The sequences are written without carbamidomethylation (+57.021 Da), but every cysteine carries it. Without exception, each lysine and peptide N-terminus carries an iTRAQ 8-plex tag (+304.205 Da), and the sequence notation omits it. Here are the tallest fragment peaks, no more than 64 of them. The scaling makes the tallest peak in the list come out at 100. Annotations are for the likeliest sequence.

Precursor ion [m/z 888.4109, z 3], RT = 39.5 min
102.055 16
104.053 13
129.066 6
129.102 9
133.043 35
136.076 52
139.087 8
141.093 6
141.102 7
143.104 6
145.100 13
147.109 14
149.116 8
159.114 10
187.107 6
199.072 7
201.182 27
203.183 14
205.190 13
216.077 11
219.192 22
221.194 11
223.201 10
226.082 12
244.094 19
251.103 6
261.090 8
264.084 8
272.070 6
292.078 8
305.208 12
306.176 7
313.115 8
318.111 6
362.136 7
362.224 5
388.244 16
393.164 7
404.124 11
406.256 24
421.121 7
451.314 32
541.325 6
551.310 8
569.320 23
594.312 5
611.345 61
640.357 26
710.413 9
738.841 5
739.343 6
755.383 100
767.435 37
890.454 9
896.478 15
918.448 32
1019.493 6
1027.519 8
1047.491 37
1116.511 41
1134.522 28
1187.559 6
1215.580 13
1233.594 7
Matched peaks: 451.31 -> y(1); 611.35 -> y(2); 306.18 -> y(2)(2+); 710.41 -> y(3); 767.44 -> y(4); 896.48 -> y(5); 1027.52 -> y(6); 1187.56 -> y(7); 406.26 -> b(1); 569.32 -> b(2); 640.36 -> b(3); 755.38 -> b(4); 918.45 -> b(5); 1047.49 -> b(6); 1134.52 -> b(7); 1233.59 -> b(8); 594.31 -> y(2)-NH3; 551.31 -> b(2)-H2O; 1116.51 -> b(7)-H2O; 1215.58 -> b(8)-H2O; 541.33 -> a(2); 890.45 -> a(5); 1019.49 -> a(6); 187.11 -> internal-SV; 226.08 -> internal-NE-H2O; 244.09 -> internal-NE; 261.09 -> internal-ME; 264.08 -> internal-CM-CO; 292.08 -> internal-CM; 318.11 -> internal-MEG; 404.12 -> internal-NEC; 421.12 -> internal-ECM; 102.06 -> Imm-E; 104.05 -> Imm-M; 133.04 -> Imm-C(cam); 136.08 -> Imm-Y; 305.21 -> cleaved tag
Best match: TYADYESVNECMEGVCK, very strong
Mods: only the fixed ones; Matched intensity: 74%; Backbone bonds with an ion: 15 of 16; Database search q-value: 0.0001; Neutral mass: 2662.211 Da; Residues the ladder does not order: N9-E10

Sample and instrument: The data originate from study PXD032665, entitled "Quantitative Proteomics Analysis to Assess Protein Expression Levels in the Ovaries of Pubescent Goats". This sample is of Capra hircus origin. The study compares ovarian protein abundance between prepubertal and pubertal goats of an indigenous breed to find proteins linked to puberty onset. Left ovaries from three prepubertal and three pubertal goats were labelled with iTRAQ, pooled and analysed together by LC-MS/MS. Experimental condition: strain: Anhui white goat; material: ovary; itraq mix: prepubertal and pubertal ovaries. Digestion of the proteins employed trypsin. These spectra were measured on Q Exactive HF.